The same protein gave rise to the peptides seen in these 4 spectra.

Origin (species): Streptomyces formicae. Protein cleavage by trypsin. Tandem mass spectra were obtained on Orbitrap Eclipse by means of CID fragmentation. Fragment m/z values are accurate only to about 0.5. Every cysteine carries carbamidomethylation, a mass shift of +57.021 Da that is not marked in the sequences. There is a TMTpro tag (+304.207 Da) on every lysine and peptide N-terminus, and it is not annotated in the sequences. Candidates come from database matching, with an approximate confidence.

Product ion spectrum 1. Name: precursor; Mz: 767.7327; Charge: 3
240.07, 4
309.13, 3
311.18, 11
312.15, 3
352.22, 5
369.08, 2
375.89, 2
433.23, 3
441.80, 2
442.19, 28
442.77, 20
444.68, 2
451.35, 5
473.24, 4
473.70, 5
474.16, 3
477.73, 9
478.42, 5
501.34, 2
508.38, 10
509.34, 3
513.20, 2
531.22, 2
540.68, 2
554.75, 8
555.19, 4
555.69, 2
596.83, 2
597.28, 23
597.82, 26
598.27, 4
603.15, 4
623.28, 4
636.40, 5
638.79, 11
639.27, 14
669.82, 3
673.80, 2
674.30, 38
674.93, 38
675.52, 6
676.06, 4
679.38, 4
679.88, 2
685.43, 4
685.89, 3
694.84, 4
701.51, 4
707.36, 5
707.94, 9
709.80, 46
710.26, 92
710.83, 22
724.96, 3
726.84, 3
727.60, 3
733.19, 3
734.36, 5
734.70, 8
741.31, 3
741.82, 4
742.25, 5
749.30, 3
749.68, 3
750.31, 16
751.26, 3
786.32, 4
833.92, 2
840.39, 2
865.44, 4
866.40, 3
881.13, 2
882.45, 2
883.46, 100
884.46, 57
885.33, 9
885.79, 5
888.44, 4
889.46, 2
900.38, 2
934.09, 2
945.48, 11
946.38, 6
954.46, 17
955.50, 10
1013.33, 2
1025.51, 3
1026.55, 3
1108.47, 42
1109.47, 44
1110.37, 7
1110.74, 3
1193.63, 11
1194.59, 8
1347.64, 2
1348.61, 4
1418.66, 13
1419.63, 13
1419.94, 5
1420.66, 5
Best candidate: AMYAFGYPAAAPYDGK (99%)
Peak assignments: 442.19 y5^2+; 451.35 y1; 477.73 y6^2+; 508.38 y2; 509.34 y2 iso1; 597.82 y9^2+; 623.28 y3; 639.27 b9^2+; 674.30 b10^2+; 707.36 y11^2+; 710.26 b11^2+; 741.31 b4; 786.32 y4; 865.44 y5-H2O; 883.46 y5; 884.46 y5 iso1; 888.44 b5; 889.46 b5 iso1; 945.48 b6; 946.38 b6 iso1; 954.46 y6; 955.50 y6 iso1; 1025.51 y7; 1108.47 b7; 1193.63 y9; 1194.59 y9 iso1; 1347.64 b10; 1418.66 b11; 1419.63 b11 iso1

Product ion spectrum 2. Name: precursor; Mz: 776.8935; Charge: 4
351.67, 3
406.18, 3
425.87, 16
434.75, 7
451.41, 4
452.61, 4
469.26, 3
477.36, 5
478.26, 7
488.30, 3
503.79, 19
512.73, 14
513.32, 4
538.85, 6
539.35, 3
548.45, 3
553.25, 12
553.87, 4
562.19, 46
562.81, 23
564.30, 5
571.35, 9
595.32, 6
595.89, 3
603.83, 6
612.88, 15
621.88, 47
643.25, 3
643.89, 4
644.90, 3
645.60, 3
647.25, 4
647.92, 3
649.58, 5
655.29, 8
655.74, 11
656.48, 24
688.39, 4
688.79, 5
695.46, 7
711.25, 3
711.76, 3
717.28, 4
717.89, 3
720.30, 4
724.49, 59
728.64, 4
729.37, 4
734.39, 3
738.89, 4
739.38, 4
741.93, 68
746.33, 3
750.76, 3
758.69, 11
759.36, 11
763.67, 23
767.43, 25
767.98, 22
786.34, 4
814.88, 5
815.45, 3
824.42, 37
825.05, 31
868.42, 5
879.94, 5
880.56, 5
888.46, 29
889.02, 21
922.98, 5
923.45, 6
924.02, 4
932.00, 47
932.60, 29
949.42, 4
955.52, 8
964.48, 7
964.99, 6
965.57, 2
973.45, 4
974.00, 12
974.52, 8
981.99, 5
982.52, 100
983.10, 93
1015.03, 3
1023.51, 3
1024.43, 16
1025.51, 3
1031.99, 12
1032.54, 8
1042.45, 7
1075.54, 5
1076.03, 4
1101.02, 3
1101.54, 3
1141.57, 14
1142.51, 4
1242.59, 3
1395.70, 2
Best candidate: TASCSGSSVTSQNGSTVLTAGHCVK (99%)
Peak assignments: 406.18 b1; 451.41 y1; 477.36 b2; 564.30 b3; 571.35 b9^2+; 621.88 y15^3+ or b10^2+; 655.74 y16^3+; 724.49 b4; 758.69 y12-H2O^2+; 767.43 y12^2+; 824.42 y13^2+; 868.42 b6; 888.46 y14^2+; 932.00 y15^2+; 955.52 b7; 974.00 y16-NH3^2+ or y16-H2O^2+; 982.52 y16^2+; 1024.43 b8-H2O; 1025.51 b8-H2O iso1; 1031.99 y17^2+; 1042.45 b8; 1075.54 y18^2+; 1141.57 b9; 1142.51 b9 iso1; 1242.59 b10

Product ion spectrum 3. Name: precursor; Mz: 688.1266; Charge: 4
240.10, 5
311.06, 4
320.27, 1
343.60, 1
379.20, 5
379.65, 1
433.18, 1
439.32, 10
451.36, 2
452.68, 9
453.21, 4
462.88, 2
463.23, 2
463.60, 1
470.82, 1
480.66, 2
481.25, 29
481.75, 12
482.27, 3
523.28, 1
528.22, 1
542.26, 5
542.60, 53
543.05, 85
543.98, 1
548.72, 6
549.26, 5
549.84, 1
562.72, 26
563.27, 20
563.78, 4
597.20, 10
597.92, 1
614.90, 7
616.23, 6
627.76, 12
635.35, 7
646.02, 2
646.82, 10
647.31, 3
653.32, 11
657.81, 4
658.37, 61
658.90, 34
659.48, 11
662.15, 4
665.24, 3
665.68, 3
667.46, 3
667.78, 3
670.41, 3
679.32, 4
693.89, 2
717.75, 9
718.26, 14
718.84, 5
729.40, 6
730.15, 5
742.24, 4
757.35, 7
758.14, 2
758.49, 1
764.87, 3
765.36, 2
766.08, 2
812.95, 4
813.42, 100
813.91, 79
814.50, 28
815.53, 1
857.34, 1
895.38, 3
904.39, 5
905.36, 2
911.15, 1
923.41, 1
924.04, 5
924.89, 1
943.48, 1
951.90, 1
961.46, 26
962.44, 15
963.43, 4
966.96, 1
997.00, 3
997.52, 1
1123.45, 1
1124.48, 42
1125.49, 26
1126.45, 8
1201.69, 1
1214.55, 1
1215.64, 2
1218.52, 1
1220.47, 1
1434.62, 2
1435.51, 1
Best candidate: AM(+15.99)YAFGYPAAAPYDGKK (99%)
Peak assignments: 451.36 y1; 452.68 b5^2+; 481.25 b6^2+ or y8-NH3^3+; 543.05 y10^3+; 562.72 b7^2+; 597.20 y11^3+; 646.82 b9^2+; 658.37 a3; 693.89 y7^2+; 718.26 b11^2+; 757.35 b4; 764.87 y9^2+; 813.42 y10^2+; 904.39 b5; 905.36 b5 iso1; 961.46 b6; 962.44 b6 iso1; 997.00 y13^2+; 1124.48 b7; 1125.49 b7 iso1

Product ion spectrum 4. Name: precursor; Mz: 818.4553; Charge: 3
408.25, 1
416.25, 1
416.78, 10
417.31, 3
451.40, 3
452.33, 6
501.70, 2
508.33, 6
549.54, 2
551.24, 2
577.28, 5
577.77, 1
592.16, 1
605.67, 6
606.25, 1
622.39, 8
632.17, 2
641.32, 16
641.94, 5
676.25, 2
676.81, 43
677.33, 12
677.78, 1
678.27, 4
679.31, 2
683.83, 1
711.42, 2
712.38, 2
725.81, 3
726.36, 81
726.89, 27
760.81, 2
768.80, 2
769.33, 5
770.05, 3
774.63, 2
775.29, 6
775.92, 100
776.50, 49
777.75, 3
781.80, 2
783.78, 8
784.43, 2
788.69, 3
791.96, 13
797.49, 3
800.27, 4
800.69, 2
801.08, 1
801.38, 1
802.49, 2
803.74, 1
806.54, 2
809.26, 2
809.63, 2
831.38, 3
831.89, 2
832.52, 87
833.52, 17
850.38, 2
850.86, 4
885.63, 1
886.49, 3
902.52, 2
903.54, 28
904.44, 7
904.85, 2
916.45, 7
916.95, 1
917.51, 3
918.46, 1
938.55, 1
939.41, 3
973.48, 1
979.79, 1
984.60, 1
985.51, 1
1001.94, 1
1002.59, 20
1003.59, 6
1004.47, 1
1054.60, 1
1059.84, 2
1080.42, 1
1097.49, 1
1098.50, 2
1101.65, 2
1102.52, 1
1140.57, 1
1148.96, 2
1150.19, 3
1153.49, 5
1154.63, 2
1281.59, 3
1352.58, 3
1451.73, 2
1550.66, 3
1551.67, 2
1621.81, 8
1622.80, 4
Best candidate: EDINYDVGAAVVAPLNGK (99%)
Peak assignments: 416.78 y5^2+; 451.40 y1; 452.33 y6^2+; 508.33 y2; 641.32 b9^2+; 676.81 b10^2+; 726.36 b11^2+; 775.92 b12^2+; 802.49 b13-H2O^2+; 832.52 y5; 833.52 y5 iso1; 886.49 y6-NH3; 903.54 y6; 904.44 y6 iso1; 916.45 b15^2+; 939.41 b5; 1002.59 y7; 1003.59 y7 iso1; 1101.65 y8; 1102.52 y8 iso1; 1153.49 b7; 1154.63 b7 iso1; 1281.59 b9; 1352.58 b10; 1451.73 b11; 1550.66 b12; 1551.67 b12 iso1; 1621.81 b13; 1622.80 b13 iso1

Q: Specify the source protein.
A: Peptidase (KY5_7578c, A0A291QM55).

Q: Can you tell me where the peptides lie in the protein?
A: TASCSGSSVTSQNGSTVLTAGHCVK (124-148), EDINYDVGAAVVAPLNGK (188-205), AMYAFGYPAAAPYDGK (225-240), AMYAFGYPAAAPYDGKK (225-241).

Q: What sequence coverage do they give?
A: Coverage 19% (60/322 residues).